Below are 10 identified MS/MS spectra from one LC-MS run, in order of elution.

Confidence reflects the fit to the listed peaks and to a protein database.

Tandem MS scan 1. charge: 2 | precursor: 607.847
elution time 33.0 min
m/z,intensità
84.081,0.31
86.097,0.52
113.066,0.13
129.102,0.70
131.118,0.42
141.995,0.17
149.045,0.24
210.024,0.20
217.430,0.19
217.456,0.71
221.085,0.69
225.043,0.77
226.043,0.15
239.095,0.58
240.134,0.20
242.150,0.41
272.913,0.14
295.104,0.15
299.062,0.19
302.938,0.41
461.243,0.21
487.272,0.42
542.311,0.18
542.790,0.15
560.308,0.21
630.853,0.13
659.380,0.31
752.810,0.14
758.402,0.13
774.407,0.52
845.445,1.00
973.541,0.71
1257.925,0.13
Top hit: LQKADVVAQSR (firm)
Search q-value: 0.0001
Fragment assignments: immonium K-NH3 (84.081) | immonium L/I (86.097) | b2 (242.150) | y4 (461.243) | y9++ (487.272) | y5-H2O (542.311) | y10-NH3++ (542.790) | y5 (560.308) | y6 (659.380) | y7 (774.407) | y8 (845.445) | y9 (973.541)

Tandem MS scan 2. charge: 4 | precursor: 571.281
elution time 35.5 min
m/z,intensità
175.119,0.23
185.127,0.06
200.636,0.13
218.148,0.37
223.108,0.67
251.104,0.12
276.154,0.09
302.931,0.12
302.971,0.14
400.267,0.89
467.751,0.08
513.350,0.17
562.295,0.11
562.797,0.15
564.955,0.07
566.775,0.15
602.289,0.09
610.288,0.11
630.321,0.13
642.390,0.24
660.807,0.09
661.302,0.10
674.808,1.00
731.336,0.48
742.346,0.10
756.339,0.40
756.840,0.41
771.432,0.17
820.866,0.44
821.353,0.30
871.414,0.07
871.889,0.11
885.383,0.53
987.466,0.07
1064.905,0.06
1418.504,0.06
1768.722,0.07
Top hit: GRTASETRSEGSEYEEIPKR (good)
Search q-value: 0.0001
Fragment assignments: y1 (175.119) | y3++ (200.636) | y3 (400.267) | y7++ (467.751) | y4 (513.350) | b11++ (566.775) | b6 (602.289) | b12++ (610.288) | y5 (642.390) | b13++ (674.808) | b14++ (756.339) | b14++ isotope (756.840) | y6 (771.432) | b15++ (820.866) | b16++ (885.383)

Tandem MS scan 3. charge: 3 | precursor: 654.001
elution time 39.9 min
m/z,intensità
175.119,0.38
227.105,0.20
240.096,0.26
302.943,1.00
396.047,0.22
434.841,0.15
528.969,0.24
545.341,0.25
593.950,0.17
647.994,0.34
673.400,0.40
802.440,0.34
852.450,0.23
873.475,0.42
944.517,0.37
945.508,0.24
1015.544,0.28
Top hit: EQAKEAC(cam)KAAAEQAISVR (good)
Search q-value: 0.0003
Fragment assignments: y1 (175.119) | b2-H2O (240.096) | y5 (545.341) | precursor-H2O+++ (647.994) | y6 (673.400) | y7 (802.440) | y8 (873.475) | y9 (944.517)

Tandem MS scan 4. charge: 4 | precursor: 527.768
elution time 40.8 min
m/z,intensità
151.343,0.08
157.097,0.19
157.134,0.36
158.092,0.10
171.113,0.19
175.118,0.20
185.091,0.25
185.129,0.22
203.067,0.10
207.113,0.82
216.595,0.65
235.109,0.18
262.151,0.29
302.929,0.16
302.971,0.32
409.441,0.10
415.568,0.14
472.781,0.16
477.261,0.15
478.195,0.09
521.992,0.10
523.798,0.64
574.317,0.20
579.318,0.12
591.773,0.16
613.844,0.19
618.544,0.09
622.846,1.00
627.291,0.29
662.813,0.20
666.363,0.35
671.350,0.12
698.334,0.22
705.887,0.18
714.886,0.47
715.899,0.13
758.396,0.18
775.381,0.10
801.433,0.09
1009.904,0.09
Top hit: SFSSSPSPSPTPSPHRPSIR (good)
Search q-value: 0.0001
Fragment assignments: internal SP-CO (157.097) | y1-NH3 (158.092) | y1 (175.118) | internal SP (185.091) | a2 (207.113) | b2 (235.109) | y11+++ (415.568) | b5-H2O (478.195) | y9++ (523.798) | y10++ (574.317) | y11-H2O++ (613.844) | y11++ (622.846) | y12++ (666.363) | y13-H2O++ (705.887) | y13++ (714.886) | y14++ (758.396)

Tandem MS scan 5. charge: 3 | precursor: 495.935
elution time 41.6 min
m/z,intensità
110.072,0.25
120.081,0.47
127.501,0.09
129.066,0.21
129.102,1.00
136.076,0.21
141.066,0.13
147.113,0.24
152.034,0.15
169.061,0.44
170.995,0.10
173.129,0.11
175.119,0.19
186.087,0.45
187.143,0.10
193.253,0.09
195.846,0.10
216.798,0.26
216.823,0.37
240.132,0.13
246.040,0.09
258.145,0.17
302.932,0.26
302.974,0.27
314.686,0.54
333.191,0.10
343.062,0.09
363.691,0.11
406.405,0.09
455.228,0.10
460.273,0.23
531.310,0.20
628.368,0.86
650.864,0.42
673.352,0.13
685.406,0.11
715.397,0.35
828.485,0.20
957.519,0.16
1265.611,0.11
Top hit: GQGSAKELSPAALEK (firm)
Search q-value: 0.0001
Fragment assignments: y1-H2O (129.102) | y1 (147.113) | b2-NH3 (169.061) | b2 (186.087) | internal PAA (240.132) | y2-H2O (258.145) | y6++ (314.686) | y4 (460.273) | y5 (531.310) | y6 (628.368) | y13++ (650.864) | y7 (715.397) | y8 (828.485) | y9 (957.519)

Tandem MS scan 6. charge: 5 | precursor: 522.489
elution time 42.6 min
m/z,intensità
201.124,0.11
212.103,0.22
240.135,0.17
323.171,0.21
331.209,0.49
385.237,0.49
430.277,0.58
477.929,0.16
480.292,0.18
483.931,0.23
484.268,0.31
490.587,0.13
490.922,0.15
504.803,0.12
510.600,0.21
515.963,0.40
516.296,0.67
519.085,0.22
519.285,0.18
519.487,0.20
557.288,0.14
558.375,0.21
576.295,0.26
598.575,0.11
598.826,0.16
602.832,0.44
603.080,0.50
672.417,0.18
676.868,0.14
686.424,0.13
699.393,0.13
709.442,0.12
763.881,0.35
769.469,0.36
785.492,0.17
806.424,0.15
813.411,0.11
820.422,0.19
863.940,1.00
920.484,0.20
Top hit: TVKRPAEDTDRETVAGIPNKVGVR (good)
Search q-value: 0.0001
Fragment assignments: b2 (201.124) | internal PN (212.103) | y3 (331.209) | y7++ (385.237) | y4 (430.277) | precursor-NH3^5 (519.085) | precursor-NH3^5 isotope (519.285) | precursor-NH3^5 2nd isotope (519.487) | y5 (558.375) | b16+++ (576.295) | y6 (672.417) | y7 (769.469) | b16++ (863.940) | b17++ (920.484)

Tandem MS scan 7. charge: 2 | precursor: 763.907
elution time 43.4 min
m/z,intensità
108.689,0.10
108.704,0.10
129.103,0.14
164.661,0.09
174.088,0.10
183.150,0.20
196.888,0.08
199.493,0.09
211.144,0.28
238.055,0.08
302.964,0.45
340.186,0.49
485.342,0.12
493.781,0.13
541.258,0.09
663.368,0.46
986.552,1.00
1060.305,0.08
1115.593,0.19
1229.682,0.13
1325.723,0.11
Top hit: NSPLEPDTSTPLKK (good)
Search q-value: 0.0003
Fragment assignments: y1-H2O (129.103) | a2 (174.088) | internal PL-CO (183.150) | internal PL (211.144) | internal PLE (340.186) | y4 (485.342) | y9++ (493.781) | b5 (541.258) | y12++ (663.368) | y9 (986.552) | y10 (1115.593) | y12 (1325.723)

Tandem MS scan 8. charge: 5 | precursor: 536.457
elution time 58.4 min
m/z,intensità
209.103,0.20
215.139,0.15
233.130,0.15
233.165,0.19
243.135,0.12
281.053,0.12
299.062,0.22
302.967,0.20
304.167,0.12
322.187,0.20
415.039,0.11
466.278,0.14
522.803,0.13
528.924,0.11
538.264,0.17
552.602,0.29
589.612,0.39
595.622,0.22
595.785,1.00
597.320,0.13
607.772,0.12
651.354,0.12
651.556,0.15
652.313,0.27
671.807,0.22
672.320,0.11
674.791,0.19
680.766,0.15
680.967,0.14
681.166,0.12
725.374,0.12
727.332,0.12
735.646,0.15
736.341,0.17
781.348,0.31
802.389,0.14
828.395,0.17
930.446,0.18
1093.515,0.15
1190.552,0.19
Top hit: AHLSENELEALEKNDMEQMKYR (firm)
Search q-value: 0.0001
Fragment assignments: b2 (209.103) | internal EL-CO (215.139) | internal EL (243.135) | b3 (322.187) | y3 (466.278) | y12+++ (528.924) | b5 (538.264) | y13+++ (552.602) | y14+++ (595.622) | b11-NH3++ (595.785) | y4 (597.320) | y9++ (607.772) | b6 (652.313) | y10++ (671.807) | y5 (725.374) | y11-H2O++ (727.332) | y11++ (736.341) | b7 (781.348) | y13++ (828.395) | b11-NH3 (1190.552)

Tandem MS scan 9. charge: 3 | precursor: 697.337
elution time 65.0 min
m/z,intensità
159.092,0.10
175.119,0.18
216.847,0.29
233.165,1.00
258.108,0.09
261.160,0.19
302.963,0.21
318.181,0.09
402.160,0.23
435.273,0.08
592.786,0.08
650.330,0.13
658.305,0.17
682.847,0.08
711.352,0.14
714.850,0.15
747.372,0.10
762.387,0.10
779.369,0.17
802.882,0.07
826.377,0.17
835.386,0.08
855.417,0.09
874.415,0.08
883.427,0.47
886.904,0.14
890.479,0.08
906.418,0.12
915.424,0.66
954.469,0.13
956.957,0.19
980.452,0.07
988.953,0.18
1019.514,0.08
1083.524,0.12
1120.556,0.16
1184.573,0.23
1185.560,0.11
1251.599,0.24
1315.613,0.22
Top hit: LFGSQEIMTEKDM(ox)ELFR (firm)
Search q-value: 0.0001
Fragment assignments: y1 (175.119) | a2 (233.165) | internal QE (258.108) | b2 (261.160) | b3 (318.181) | internal GSQE (402.160) | y3 (435.273) | y9++ (592.786) | y10++ (658.305) | y11-CH4SO++ (682.847) | y5 (711.352) | y11++ (714.850) | y12-CH4SO++ (747.372) | y12++ (779.369) | y6 (826.377) | y15-CH4SO++ (883.427) | y14++ (886.904) | y7-CH4SO (890.479) | y15-H2O++ (906.418) | y15++ (915.424) | y7 (954.469) | y16-CH4SO++ (956.957) | y16-NH3++ (980.452) | y16++ (988.953) | y8-CH4SO (1019.514) | y8 (1083.524) | y9 (1184.573) | y10-CH4SO (1251.599) | y10 (1315.613)

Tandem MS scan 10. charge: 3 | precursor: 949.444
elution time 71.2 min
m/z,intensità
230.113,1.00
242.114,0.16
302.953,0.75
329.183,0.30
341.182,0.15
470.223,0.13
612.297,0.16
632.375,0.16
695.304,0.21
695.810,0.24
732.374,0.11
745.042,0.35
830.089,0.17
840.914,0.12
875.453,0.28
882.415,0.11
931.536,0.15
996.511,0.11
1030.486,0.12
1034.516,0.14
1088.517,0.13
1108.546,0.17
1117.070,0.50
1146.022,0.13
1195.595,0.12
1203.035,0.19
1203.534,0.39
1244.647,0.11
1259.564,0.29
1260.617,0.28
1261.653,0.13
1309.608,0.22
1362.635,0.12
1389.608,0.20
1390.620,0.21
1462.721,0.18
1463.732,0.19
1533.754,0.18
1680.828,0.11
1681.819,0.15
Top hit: TQVIDDESDYFASDSNQWLSKLER (good)
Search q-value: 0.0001
Fragment assignments: b2 (230.113) | b3 (329.183) | y5 (632.375) | y14++ (840.914) | y7 (931.536) | y20++ (1203.035) | y20++ isotope (1203.534) | y21++ (1259.564) | y12 (1462.721) | y12 isotope (1463.732) | y13 (1533.754) | y14 (1680.828) | y14 isotope (1681.819)

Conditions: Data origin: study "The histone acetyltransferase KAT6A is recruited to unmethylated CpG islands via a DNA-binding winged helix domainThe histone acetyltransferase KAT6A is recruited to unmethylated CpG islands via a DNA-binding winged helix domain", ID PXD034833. This sample is of Homo sapiens origin. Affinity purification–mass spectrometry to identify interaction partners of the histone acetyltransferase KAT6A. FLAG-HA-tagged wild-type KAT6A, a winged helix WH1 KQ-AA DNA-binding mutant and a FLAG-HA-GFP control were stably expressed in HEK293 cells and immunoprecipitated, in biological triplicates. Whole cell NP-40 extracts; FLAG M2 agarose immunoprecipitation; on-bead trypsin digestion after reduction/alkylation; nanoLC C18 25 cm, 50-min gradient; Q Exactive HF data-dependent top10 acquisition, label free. Proteolytic enzyme: trypsin. Acquisition details: instrument Q Exactive HF, fragmentation HCD.